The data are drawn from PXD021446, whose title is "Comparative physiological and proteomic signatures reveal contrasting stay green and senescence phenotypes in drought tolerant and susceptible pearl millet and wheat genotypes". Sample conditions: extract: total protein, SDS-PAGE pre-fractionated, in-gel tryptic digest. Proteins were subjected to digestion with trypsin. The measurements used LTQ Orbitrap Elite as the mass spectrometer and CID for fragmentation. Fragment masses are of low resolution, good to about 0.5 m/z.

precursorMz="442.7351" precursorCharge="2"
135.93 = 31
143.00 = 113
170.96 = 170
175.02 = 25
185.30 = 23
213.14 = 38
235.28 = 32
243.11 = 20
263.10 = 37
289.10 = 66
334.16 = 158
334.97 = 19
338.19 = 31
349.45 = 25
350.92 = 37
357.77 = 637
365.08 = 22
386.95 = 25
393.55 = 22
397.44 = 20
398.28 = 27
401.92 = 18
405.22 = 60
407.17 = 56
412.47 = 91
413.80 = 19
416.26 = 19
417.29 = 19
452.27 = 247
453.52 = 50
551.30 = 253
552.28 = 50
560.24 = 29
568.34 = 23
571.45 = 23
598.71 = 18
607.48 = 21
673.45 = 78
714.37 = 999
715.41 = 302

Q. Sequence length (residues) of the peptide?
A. Its length is 7 residues.

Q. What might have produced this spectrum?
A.
1. AVYVNYR, probability 0.99

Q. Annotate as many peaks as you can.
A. 175.02: y1 +R, 338.19: y2 +Y, 452.27: y3 +N, 551.30: y4 +V, 714.37: y5 +Y, 357.77: y5 2+, 407.17: y6 2+ +V, 170.96: b2 +AV, 334.16: b3 +Y, 143.00: a2, 405.22: a4, 552.28: y4 M+1, 715.41: y5 M+1

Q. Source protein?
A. FAD-binding PCMH-type domain-containing protein (CAMPLR22A2D_LOCUS1346, A0A7H4LDQ8, Triticum aestivum), residues 462 to 468; number of other genes with the same peptide: 9.

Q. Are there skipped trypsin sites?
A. No, none.

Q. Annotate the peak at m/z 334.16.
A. The peak at m/z 334.16 belongs to b3, i.e. the first 3 residues (AVY), charge 1+.